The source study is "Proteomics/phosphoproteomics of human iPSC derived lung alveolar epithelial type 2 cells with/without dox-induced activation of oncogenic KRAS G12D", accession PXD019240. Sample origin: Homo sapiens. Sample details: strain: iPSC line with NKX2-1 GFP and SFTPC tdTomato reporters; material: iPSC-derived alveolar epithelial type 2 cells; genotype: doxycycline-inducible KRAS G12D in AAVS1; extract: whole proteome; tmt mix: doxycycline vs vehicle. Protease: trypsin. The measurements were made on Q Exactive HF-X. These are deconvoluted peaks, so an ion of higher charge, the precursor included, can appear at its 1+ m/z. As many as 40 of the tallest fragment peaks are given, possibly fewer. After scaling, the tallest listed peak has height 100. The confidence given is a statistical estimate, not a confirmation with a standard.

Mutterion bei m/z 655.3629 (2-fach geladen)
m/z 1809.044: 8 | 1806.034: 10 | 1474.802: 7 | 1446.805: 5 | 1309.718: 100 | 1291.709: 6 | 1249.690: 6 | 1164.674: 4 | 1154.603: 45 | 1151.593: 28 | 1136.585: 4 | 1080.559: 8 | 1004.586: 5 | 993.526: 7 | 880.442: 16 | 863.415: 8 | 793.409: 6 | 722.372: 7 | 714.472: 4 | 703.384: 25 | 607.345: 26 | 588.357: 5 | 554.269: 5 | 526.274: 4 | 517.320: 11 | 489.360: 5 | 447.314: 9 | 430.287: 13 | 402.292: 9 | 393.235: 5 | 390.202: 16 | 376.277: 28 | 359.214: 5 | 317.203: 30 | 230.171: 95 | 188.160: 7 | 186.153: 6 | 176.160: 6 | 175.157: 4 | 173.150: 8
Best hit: [TMT6plex]-SISADC[Carbamidomethyl]AK[TMT6plex]
Chance of being right: 99%
Modified residues: a TMT 6/10/11-plex tag on the N-terminus, carbamidomethylation on C6 and a TMT 6/10/11-plex tag on K8
Calculated monoisotopic mass: 1308.7113 Da
Precursor mass error: -0.1 ppm
Bond coverage: 7 of 7
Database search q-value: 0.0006
Organism: Homo sapiens
Measured neutral mass: 1308.711 Da
Order not shown by the fragments: none
Fragment annotation: 376.277 [y1]; 447.314 [y2]; 607.345 [y3]; 722.372 [y4]; 793.409 [y5]; 880.442 [y6]; 993.526 [y7]; 317.203 [b1]; 430.287 [b2]; 517.320 [b3]; 588.357 [b4]; 703.384 [b5]; 863.415 [b6]; 402.292 [a2]; 1309.718 [parent]; 230.171 [whole tag]